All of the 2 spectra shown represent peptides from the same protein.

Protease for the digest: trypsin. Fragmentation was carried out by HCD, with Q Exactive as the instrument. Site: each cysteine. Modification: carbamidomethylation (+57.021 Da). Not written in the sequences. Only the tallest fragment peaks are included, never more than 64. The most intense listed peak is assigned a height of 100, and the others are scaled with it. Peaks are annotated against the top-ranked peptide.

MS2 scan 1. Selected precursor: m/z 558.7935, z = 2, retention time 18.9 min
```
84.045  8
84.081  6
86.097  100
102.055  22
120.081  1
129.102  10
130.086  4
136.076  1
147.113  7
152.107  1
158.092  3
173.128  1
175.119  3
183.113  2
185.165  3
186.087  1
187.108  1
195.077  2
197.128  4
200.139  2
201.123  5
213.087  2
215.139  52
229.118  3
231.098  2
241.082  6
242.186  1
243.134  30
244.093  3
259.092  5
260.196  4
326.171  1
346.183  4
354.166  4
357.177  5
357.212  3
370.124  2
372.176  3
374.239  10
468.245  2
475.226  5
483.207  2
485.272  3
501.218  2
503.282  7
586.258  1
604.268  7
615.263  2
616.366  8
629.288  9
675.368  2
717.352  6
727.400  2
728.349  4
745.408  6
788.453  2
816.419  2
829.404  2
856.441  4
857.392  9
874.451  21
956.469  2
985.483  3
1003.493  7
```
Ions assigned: 147.113: y1, 260.196: y2, 374.239: y3, 503.282: y4, 616.366: y5, 745.408: y6, 874.451: y7, 1003.493: y8, 243.134: b2, 372.176: b3, 501.218: b4, 857.392: b7, 129.102: y1-H2O, 130.086: y1-NH3, 242.186: y2-H2O, 357.212: y3-NH3, 485.272: y4-H2O, 727.400: y6-H2O, 856.441: y7-H2O, 985.483: y8-H2O, 354.166: b3-H2O, 483.207: b4-H2O, 215.139: a2, 231.098: internal EQ(+0.98)-CO, 241.082: internal EQ(+0.98)-H2O, 244.093: internal EN, 259.092: internal EQ(+0.98), 357.177: internal LEN, 84.045: imm(E-H2O), 84.081: imm(K-NH3), 86.097: imm(L/I), 102.055: imm(E)
Best candidate: LEQ(+0.98)ELENLK
Confidence: 0.99

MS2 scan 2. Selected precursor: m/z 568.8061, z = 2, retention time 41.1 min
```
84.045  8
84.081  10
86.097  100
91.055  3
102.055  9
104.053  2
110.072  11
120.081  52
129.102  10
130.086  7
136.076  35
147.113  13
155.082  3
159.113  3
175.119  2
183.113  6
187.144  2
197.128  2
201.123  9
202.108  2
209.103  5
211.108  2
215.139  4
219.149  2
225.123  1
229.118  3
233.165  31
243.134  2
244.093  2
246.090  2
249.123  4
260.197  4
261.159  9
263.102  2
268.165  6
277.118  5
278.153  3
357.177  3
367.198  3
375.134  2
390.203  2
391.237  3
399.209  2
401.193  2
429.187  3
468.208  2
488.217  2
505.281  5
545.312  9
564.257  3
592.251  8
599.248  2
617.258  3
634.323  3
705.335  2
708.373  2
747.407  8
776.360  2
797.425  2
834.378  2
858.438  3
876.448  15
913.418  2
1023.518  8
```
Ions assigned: 147.113: y1, 260.197: y2, 391.237: y3, 505.281: y4, 634.323: y5, 747.407: y6, 876.448: y7, 1023.518: y8, 261.159: b2, 390.203: b3, 129.102: y1-H2O, 130.086: y1-NH3, 858.438: y7-H2O, 233.165: a2, 215.139: internal Q(+0.98)L-CO, 243.134: internal Q(+0.98)L, 244.093: internal EN, 246.090: internal NM, 249.123: internal FQ(+0.98)-CO, 277.118: internal FQ(+0.98), 357.177: internal LEN, 375.134: internal ENM, 488.217: internal LENM, 84.045: imm(E-H2O), 84.081: imm(K-NH3), 86.097: imm(L/I), 102.055: imm(E), 104.053: imm(M), 120.081: imm(F)
Best candidate: IFQ(+0.98)LENMLK
Confidence: 0.99

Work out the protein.
Transcription elongation factor GreA (greA, A3DJG6, Acetivibrio thermocellus).

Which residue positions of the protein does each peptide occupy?
LEQELENLK (17-25), IFQLENMLK (65-73).

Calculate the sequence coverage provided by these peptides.
Coverage: 18 of 159 residues, 11%.